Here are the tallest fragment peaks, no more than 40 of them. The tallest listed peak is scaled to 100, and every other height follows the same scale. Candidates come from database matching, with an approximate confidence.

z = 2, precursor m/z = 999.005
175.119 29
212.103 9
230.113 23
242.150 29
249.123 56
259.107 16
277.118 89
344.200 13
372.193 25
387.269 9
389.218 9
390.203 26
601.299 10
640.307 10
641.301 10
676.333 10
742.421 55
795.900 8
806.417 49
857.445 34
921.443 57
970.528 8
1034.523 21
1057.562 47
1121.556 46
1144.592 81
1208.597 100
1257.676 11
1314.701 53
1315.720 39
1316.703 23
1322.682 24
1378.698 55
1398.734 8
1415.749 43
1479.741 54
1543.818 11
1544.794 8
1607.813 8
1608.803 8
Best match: EFIQTGISSIDGM[Oxidation]NTLVR
Match probability: 99%
Modified residues: oxidation on M13 | Theoretical neutral mass: 1995.9935 Da | Matched intensity: 88% | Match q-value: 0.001 | Source protein: A-type ATP synthase subunit B (atpB, R9T4G3) | Residues: 128-145 | Stretches of unproven order: E1-F2, G12-T15, L16-V17
Fragment annotation:
175.119 29 y1
212.103 9 int(QT-H2O)
230.113 23 int(QT)
242.150 29 int(IQ)
249.123 56 a2
259.107 16 b2-H2O
277.118 89 b2
344.200 13 unassigned
372.193 25 b3-H2O
387.269 9 y3
389.218 9 int(FIQ)
390.203 26 b3
601.299 10 b5-H2O
640.307 10 unassigned
641.301 10 unassigned
676.333 10 b6
742.421 55 y7-CH4SO
795.900 8 y15-NH3²⁺
806.417 49 y7
857.445 34 y8-CH4SO
921.443 57 y8
970.528 8 y9-CH4SO
1034.523 21 y9
1057.562 47 y10-CH4SO
1121.556 46 y10
1144.592 81 y11-CH4SO
1208.597 100 y11
1257.676 11 y12-CH4SO
1314.701 53 y13-CH4SO
1315.720 39 unassigned
1316.703 23 unassigned
1322.682 24 unassigned
1378.698 55 y13
1398.734 8 unassigned
1415.749 43 y14-CH4SO
1479.741 54 y14
1543.818 11 unassigned
1544.794 8 unassigned
1607.813 8 y15
1608.803 8 y15 iso1

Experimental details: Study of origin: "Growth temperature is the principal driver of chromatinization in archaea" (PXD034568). Recorded for this sample: organism: Methanomassiliicoccus luminyensis; strain: DSM 25720; material: cells; extract: whole cell extract; time: 10 days growth. The sample was digested using trypsin. Which instrument and fragmentation? Q Exactive and HCD.